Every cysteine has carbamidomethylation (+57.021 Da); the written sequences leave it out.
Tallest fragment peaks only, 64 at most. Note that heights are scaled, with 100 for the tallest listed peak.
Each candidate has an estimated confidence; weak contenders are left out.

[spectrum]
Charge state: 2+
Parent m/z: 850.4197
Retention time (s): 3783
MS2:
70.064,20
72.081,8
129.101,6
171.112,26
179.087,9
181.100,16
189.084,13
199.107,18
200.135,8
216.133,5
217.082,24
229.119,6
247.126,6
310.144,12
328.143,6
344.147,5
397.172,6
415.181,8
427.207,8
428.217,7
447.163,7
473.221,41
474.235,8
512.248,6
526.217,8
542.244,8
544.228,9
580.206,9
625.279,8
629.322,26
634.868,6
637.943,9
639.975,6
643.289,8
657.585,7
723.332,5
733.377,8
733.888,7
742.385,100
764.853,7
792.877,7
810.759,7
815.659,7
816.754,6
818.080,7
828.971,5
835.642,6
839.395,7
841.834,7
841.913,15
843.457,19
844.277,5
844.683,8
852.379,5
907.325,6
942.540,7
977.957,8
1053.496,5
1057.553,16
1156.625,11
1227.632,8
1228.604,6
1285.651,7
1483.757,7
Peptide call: SEPTEVDVTLRPEEV, 0.99
Theoretical neutral mass: 1698.8312 Da
Precursor error: -3.7 ppm
Matched intensity: 65%
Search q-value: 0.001
Precursor neutral mass: 1698.825 Da
Cleavage: one end was not made by the enzyme
Identified fragments: 247.13 y2 | 473.22 y4 | 629.32 y5 | 843.46 y7 | 942.54 y8 | 1057.55 y9 | 1156.63 y10 | 1285.65 y11 | 1483.76 y13 | 742.39 y13++ | 217.08 b2 | 415.18 b4 | 544.23 b5 | 643.29 b6 | 1227.63 b11 | 229.12 y2-H2O | 733.38 y13-H2O++ | 397.17 b4-H2O | 526.22 b5-H2O | 625.28 b6-H2O | 1053.50 b10-H2O | 189.08 a2 | 841.91 precursor-NH3++ | 171.11 internal PT-CO | 199.11 internal PT | 344.15 internal EVD | 512.25 internal RPEE | 542.24 internal PTEVD | 70.06 imm(P) | 72.08 imm(V)

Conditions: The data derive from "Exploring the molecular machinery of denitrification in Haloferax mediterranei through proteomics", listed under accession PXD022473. The sample is from Haloferax mediterranei ATCC 33500. The sample: strain: R-4 (ATCC 33500); material: membrane fraction (detergent micelles); genotype: wild type; treatment: anaerobic with 50 mM nitrate (denitrifying); time: 6 days anaerobic incubation; medium: 20% salt water with 0.5% yeast extract; extract: Triton X-100 solubilised membrane proteins; method: reversed-phase peptide LC, positive ESI QTOF, Auto MS/MS. The digesting enzyme was trypsin. Method used for fragmentation: CID.